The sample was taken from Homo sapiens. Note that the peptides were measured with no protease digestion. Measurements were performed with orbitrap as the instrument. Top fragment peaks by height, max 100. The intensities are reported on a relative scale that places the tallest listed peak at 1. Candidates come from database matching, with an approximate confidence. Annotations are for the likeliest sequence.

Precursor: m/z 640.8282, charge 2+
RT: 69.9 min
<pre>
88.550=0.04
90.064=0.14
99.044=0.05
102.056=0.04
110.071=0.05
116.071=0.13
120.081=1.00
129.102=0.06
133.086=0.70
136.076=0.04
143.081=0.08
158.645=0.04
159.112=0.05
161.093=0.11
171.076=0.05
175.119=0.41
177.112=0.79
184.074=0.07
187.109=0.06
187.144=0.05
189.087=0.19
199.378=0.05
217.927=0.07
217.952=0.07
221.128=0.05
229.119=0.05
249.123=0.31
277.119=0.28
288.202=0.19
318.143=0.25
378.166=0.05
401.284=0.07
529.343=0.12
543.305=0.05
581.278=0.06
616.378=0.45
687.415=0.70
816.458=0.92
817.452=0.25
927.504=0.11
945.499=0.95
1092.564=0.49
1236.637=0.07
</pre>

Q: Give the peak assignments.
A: y1 at 175.119, y2 at 288.202, y3 at 401.284, y4 at 529.343, y5 at 616.378, y6 at 687.415, y7 at 816.458, y8 at 945.499, y9 at 1092.564, b2 at 189.087, b2-H2O at 171.076, b3-H2O at 318.143, a2 at 161.093, int(TF-CO) at 221.128, int(TF) at 249.123, int(FE) at 277.119, int(TFE) at 378.166, immonium E at 102.056, immonium F at 120.081

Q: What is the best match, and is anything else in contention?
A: {"STFEEASQLLR": "high"}

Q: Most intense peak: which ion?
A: m/z 120.081 = immonium F; the immonium ion of phenylalanine.